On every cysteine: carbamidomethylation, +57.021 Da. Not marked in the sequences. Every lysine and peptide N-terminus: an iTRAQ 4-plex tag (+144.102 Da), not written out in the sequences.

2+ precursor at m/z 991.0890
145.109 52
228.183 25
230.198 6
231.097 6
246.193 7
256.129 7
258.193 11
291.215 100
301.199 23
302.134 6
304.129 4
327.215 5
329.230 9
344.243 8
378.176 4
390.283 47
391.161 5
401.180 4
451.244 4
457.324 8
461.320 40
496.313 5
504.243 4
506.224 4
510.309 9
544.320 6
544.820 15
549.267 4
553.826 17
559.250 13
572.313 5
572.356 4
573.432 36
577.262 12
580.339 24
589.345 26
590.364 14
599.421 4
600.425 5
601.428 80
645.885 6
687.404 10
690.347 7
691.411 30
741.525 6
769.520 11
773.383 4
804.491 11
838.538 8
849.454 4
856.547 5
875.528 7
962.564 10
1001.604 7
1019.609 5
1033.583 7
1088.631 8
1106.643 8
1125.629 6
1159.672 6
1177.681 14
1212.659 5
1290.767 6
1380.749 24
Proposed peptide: LAKPASYSAITEAVK (99%)
Formula: C82[13C]9H153N20[15N]3O25
Calculated mass: 1980.1621 Da
Explained intensity: 82%
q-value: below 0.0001
Protein: Glyceraldehyde-3-phosphate dehydrogenase, testis-specific (Gapdhs, Q64467)
Protein's organism: Mus musculus
Neutral mass: 1980.163 Da
Identified fragments:
291.215,y1 +K
390.283,y2 +V
461.320,y3 +A
590.364,y4 +E
691.411,y5 +T
804.491,y6 +I
875.528,y7 +A
962.564,y8 +S
1125.629,y9 +Y
1212.659,y10 +S
1380.749,y12 +PA
258.193,b1 +L
329.230,b2 +A
601.428,b3 +K
769.520,b5 +PA
856.547,b6 +S
1019.609,b7 +Y
510.309,b7^2
1106.643,b8 +S
553.826,b8^2
1177.681,b9 +A
589.345,b9^2
1290.767,b10 +I
645.885,b10^2
572.356,y4-18
838.538,b6-18
1001.604,b7-18
1088.631,b8-18
544.820,b8-18^2
1159.672,b9-18
580.339,b9-18^2
687.404,b11-18^2
230.198,a1
573.432,a3
741.525,a5
231.097,internal TE
256.129,internal PAS
302.134,internal TEA
344.243,internal AK
506.224,internal PASYS
577.262,internal PASYSA
145.109,intact tag

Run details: The sample was sourced from Mus musculus. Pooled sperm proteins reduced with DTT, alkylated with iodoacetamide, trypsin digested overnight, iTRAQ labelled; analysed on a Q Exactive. Sample conditions: material: sperm; itraq mix: Cmtm4 knockout and wild type. The protein sample was treated with trypsin for digestion. The instrument in this experiment was Q Exactive.